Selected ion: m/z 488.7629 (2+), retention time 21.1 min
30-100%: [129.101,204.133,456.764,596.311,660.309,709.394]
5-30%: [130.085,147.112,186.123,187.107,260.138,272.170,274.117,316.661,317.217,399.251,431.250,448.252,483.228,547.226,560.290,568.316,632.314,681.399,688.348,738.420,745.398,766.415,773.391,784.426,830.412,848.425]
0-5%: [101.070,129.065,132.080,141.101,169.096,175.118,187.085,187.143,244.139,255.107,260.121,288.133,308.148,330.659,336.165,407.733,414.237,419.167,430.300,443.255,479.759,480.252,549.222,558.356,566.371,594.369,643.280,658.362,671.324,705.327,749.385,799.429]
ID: DRM(ox)QLLGK
Assignment confidence: 99%
Not ruled out: none
Elemental formula: C40H73N13O13S; Error: -6.0 ppm; Intensity explained: 76%; Bond coverage: 6 of 7; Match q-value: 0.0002; Protein match: CTP synthase (pyrG, A5FHA4); Residues the ladder does not order: R2-M3
Identified fragments: 456.76 is precursor-CH4SO++, 204.13 is y2, 129.10 is y1-H2O, 709.39 is b6-CH4SO, 660.31 is b5, 596.31 is b5-CH4SO, 547.23 is b4, 773.39 is b6, 147.11 is y1, 766.42 is b7-CH4SO, 186.12 is y2-H2O, 317.22 is y3, 399.25 is y7-CH4SO++, 130.09 is y1-NH3, 632.31 is a5, 745.40 is a6, 830.41 is b7, 483.23 is b4-CH4SO, 431.25 is y7++, 274.12 is b4++, 187.11 is y2-NH3, 255.11 is b2-NH3, 480.25 is precursor-NH3++, 430.30 is y4, 330.66 is b5++, 419.17 is b3, 101.07 is Imm-Q, 479.76 is precursor-H2O++, 643.28 is b5-NH3, 558.36 is y5, 244.14 is a2

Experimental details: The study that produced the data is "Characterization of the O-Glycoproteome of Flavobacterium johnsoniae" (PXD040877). The sample derives from Flavobacterium johnsoniae UW101. Experimental condition: strain: UW101; material: soluble fraction; extract: SDS-PAGE gel bands, trypsin digest. The digest was prepared with trypsin. Spectrometer: Orbitrap Fusion Lumos.